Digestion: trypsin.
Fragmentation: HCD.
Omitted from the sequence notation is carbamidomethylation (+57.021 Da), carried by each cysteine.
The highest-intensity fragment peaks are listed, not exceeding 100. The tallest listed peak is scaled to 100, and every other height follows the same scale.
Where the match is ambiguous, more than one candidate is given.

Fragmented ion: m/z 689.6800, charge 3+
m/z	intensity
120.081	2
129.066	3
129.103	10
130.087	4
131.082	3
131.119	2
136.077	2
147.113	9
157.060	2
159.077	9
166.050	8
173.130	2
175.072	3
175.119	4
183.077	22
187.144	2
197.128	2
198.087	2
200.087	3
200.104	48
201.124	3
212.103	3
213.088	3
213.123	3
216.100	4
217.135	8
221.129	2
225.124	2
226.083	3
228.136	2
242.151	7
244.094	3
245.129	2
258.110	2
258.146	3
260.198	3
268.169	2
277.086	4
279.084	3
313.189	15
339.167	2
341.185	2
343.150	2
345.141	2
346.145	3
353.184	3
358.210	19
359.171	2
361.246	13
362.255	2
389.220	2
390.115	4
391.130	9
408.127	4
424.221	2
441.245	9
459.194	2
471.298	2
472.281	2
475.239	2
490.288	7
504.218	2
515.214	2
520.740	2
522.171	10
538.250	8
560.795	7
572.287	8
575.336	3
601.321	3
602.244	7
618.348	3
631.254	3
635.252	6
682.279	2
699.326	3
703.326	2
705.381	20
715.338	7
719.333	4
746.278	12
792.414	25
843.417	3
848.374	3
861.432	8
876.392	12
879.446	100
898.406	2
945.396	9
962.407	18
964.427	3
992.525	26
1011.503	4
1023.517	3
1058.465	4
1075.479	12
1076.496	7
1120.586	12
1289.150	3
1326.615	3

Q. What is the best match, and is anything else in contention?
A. {"AQLQMM(+15.99)ENLISSSQETIK": 0.95}

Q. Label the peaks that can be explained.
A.
879.446: y8
200.104: b2
992.525: y9
792.414: y7
183.077: b2-NH3
705.381: y6
962.407: b8
313.189: b3
361.246: y3
129.103: y1-H2O
522.171: int(MM(+15.99)EN)
441.245: b4
391.130: int(M(+15.99)EN)
147.113: y1
861.432: y8-H2O
572.287: b5
242.151: int(QL)
490.288: y4
1058.465: b9-NH3
130.087: y1-NH3
277.086: int(M(+15.99)E)
1011.503: b9-CH4SO
216.100: int(SQ)
390.115: int(MM(+15.99)E-H2O)
408.127: int(MM(+15.99)E)
618.348: y5
601.321: y5-NH3
260.198: y2
848.374: b7
244.094: int(EN)
279.084: int(MM(+15.99))
175.072: int(SS)
226.083: int(EN-H2O)
201.124: int(IS)
504.218: int(M(+15.99)ENL)
173.130: int(IS-CO)
258.110: int(QE)
345.141: int(SQE)
472.281: y4-H2O
424.221: b4-NH3
198.087: int(SQ-H2O)
228.136: int(NL)
157.060: int(SS-H2O)

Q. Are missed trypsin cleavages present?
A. Missed sites: 0.